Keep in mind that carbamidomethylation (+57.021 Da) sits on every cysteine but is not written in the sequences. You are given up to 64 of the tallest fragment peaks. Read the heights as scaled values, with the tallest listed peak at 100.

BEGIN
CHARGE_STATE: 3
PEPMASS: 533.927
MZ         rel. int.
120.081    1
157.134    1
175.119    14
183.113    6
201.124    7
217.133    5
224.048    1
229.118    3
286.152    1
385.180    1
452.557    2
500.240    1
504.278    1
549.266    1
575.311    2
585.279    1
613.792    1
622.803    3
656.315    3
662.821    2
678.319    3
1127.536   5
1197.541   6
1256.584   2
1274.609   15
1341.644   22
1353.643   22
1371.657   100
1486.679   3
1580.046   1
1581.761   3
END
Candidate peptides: unassigned
Neutral mass: 1598.759 Da

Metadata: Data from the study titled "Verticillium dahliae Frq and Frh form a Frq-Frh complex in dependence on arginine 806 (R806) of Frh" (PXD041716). The sample is from Verticillium dahliae JR2. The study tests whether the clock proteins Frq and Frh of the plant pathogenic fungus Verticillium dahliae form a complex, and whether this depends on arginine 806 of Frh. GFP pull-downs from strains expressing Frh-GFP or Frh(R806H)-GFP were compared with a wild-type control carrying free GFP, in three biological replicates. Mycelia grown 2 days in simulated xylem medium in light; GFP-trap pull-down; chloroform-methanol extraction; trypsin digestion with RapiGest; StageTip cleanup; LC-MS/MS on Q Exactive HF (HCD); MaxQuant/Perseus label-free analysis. Recorded for this sample: strain: JR2; material: mycelium; medium: simulated xylem medium; time: 2 days; extract: GFP pull-down eluate. Enzyme: trypsin. Instrument for these spectra: Q Exactive HF. Peaks come from MaxQuant's processed lists, in which most multiply charged fragments are given as 1+.